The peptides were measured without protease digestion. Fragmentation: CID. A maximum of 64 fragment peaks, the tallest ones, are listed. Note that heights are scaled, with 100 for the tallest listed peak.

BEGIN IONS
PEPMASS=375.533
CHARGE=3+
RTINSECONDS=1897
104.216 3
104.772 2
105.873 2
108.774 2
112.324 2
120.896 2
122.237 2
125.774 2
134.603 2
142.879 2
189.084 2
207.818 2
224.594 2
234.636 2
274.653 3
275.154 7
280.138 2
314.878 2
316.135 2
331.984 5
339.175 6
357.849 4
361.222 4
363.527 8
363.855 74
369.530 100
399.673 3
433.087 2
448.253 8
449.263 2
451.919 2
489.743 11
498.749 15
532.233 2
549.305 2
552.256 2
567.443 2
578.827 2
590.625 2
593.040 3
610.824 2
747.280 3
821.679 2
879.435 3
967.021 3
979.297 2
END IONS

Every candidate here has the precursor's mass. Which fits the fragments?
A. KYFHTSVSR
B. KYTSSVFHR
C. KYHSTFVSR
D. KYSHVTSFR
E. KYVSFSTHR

It is A, KYFHTSVSR. Matching the b and y ions to the spectrum gives 6 for A, 1 for B, 2 for C, 1 for D and 1 for E.

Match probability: 90%
Explained peaks: 369.530: prec-H2O+++, 498.749: y8++, 489.743: y8-H2O++, 448.253: y4+, 275.154: y5++, 339.175: b5++, 361.222: y3+, 280.138: b4-NH3++, 549.305: y5+